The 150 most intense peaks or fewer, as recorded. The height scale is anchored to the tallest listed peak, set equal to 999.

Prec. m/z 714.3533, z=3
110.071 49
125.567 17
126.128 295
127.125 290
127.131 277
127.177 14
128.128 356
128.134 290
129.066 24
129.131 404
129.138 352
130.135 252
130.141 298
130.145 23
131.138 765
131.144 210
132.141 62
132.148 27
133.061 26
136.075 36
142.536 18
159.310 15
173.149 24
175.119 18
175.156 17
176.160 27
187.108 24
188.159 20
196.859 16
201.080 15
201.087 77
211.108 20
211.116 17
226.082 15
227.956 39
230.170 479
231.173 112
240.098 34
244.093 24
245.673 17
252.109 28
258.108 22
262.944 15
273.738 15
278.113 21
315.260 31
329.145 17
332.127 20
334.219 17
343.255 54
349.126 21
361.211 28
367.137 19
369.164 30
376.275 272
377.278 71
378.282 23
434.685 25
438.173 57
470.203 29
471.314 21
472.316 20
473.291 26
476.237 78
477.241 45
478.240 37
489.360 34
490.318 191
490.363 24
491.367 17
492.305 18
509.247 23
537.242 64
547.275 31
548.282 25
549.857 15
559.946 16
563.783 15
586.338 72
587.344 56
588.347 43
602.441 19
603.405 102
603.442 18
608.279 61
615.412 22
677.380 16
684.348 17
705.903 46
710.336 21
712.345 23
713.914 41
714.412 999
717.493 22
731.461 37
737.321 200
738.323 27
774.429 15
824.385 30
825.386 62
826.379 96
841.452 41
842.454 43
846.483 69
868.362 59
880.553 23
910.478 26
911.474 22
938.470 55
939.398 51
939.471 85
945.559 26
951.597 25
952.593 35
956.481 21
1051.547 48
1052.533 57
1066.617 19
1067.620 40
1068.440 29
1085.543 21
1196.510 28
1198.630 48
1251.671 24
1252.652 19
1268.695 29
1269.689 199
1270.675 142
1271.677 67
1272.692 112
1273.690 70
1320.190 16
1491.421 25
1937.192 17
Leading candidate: HNDAVAEMAEQVDQLNK(tmt), 0.99
Backbone bonds with an ion: 15 of 16
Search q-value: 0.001
Measured neutral mass: 2140.038 Da
Order taken from the database: H1-N2
Ions assigned: 376.275 (y1 +K(tmt)) | 490.318 (y2 +N) | 603.405 (y3 +L) | 731.461 (y4 +Q) | 846.483 (y5 +D) | 945.559 (y6 +V) | 252.109 (b2 +HN) | 367.137 (b3 +D) | 438.173 (b4 +A) | 537.242 (b5 +V) | 608.279 (b6 +A) | 737.321 (b7 +E) | 369.164 (b7^2) | 868.362 (b8 +M) | 434.685 (b8^2) | 939.398 (b9 +A) | 470.203 (b9^2) | 1068.440 (b10 +E) | 1196.510 (b11 +Q) | 826.379 (b15^2) | 349.126 (b3-H2O) | 509.247 (a5) | 329.145 (int. AEQ) | 332.127 (int. AEM) | 110.071 (imm. H) | 230.170 (cleaved tag) | 126.128 (reporter ion) | 127.125 (reporter ion) | 127.131 (reporter ion) | 128.128 (reporter ion) | 128.134 (reporter ion) | 129.131 (reporter ion) | 129.138 (reporter ion) | 130.135 (reporter ion) | 130.141 (reporter ion) | 130.145 (reporter ion) | 131.138 (reporter ion) | 131.144 (reporter ion) | 132.141 (reporter ion isotope) | 132.148 (reporter ion isotope) | 231.173 (cleaved tag isotope) | 377.278 (y1 isotope) | 378.282 (y1 2nd isotope) | 738.323 (b7 isotope)

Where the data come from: The material is from Drosophila melanogaster. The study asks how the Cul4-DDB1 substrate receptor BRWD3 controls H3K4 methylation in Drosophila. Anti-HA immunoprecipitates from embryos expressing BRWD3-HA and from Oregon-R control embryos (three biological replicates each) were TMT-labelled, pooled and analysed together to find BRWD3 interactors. The protease here was trypsin. Instrument: Orbitrap Fusion; fragmentation: HCD.